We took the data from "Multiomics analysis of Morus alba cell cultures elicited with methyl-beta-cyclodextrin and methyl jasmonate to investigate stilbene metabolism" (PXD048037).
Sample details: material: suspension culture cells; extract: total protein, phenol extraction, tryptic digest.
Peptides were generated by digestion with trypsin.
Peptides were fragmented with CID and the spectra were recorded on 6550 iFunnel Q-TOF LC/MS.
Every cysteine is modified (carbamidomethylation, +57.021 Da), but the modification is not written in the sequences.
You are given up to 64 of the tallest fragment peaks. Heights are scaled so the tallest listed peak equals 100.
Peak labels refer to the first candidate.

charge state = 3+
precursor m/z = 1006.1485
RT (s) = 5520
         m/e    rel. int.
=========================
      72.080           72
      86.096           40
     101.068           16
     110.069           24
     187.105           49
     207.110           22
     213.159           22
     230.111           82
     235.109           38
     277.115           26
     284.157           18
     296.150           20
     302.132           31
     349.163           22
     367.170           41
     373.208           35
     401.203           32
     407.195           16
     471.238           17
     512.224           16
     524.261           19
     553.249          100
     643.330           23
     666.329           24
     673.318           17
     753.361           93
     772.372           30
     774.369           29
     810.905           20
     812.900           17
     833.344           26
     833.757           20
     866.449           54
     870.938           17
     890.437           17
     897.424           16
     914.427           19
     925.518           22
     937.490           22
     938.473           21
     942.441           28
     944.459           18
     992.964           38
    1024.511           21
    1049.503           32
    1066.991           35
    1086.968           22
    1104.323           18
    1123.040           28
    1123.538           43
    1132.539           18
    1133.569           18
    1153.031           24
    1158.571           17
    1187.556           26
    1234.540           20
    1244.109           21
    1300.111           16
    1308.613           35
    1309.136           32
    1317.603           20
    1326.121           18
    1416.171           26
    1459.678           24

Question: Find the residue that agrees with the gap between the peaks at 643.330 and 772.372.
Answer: Gap 129.042: glutamate (E), residue mass 129.043.

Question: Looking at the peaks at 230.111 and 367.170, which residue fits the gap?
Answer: A residue mass of 137.059, that of histidine (H), matches the observed gap of 137.059.

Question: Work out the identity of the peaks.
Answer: imm(V) = 72.08 | imm(L/I) = 86.10 | imm(H) = 110.07 | b2 = 187.11 | y2 = 230.11 | EF internal = 277.12 | b3 = 302.13 | y3-H2O = 349.16 | y3 = 367.17 | a4 = 373.21 | b4 = 401.20 | SLWH internal = 524.26 | y4 = 553.25 | b6 = 643.33 | y5 = 666.33 | y6 = 753.36 | b7 = 772.37 | y14²⁺ = 812.90 | y7 = 866.45 | y8 = 937.49 | y17²⁺ = 942.44 | y18²⁺ = 992.96 | y9 = 1024.51 | y19²⁺ = 1049.50 | b20-H2O²⁺ = 1066.99 | y20²⁺ = 1123.04 | b21-H2O²⁺ = 1123.54 | b21²⁺ = 1132.54 | b10 = 1133.57 | y21²⁺ = 1187.56 | y22²⁺ = 1244.11 | y23-NH3²⁺ = 1300.11 | y23²⁺ = 1308.61

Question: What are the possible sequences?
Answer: VSDVELEFLTGSDKIDDESALSLWHPN (prob. 99%)

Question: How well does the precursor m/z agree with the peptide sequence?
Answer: -3.7 ppm, based on a calculated m/z of 1006.1523.

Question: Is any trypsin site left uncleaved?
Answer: It contains 1, located after K14.

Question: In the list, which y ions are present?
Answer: y2, y3, y4, y5, y6, y7, y8, y9, y14, y17, y18, y19, y20, y21, y22 and y23.